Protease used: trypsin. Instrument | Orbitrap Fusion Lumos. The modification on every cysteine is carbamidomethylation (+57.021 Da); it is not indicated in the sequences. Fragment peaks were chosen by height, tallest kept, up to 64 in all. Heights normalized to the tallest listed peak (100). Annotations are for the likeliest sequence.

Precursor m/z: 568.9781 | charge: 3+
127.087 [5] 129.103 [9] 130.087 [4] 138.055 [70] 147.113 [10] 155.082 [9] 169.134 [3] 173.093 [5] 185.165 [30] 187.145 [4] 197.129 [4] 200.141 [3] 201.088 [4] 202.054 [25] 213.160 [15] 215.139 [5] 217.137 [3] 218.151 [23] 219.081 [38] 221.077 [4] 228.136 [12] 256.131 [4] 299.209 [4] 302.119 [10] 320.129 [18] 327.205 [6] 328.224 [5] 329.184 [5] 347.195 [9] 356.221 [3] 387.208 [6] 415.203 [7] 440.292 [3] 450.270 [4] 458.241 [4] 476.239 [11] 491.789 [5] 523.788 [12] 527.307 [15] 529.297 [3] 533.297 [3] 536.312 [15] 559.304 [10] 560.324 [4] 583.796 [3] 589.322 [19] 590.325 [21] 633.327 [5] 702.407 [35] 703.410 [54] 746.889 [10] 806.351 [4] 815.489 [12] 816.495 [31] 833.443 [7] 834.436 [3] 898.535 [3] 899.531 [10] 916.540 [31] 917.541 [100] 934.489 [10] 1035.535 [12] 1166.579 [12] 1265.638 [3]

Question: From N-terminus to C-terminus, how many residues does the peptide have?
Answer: Number of residues: 17.

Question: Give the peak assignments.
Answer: y1 +K = 147.113 | y2 +A = 218.151 | y8 = 833.443 | y9 +T = 934.489 | y10 +T = 1035.535 | y11 +M = 1166.579 | y11^2+ = 583.796 | y12 +V = 1265.638 | y12^2+ = 633.327 | y15^2+ +AGV = 746.889 | b2 +VL = 213.160 | b5 +AGV = 440.292 | y1-H2O = 129.103 | y1-NH3 = 130.087 | y2-H2O = 200.141 | y6-H2O^2+ = 329.184 | a2 = 185.165

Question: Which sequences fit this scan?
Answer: VLAGVVMTTGTDVKDAK - 99%
Further peaks fit a co-eluting peptide: AM[Oxidation]TILLEEAK [z=2] - b2 = 219.081 | b3 = 320.129 | y3 = 347.195 | y4 = 476.239 | y5 = 589.322 | y6 = 702.407 | y7 = 815.489 | y8 = 916.540